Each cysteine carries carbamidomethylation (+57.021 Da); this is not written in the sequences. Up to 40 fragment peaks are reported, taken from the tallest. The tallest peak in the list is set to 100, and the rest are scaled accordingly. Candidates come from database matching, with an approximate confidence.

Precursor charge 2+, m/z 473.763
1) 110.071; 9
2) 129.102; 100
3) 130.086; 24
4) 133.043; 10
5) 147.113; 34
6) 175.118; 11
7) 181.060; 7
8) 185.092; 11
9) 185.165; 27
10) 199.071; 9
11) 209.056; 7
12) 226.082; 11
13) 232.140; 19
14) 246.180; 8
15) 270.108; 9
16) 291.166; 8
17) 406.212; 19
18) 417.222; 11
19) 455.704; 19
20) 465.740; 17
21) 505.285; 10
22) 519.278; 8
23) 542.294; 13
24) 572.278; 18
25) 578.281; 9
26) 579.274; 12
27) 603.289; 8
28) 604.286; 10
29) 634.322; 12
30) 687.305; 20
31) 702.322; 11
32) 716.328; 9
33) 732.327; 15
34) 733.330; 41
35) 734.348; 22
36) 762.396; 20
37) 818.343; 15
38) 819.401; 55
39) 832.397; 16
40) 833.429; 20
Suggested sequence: IADKVESGK
Chance of being right: 99%
Next best: -
PTMs: none
Elemental formula: C40H71N11O15
Explained intensity: 31%
Residues whose order the peaks leave open: D3-K4, V5-E6, S7-G8
Identified fragments: 129.102 (y1-H2O) | 147.113 (y1) | 130.086 (y1-NH3) | 762.396 (y7) | 833.429 (y8) | 417.222 (y8 2+) | 519.278 (y5) | 291.166 (y3)

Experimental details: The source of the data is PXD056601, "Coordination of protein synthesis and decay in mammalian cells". The specimen is from Mus musculus. Proteolytic enzyme: trypsin. Instrument = Orbitrap Exploris 480; fragmentation = HCD.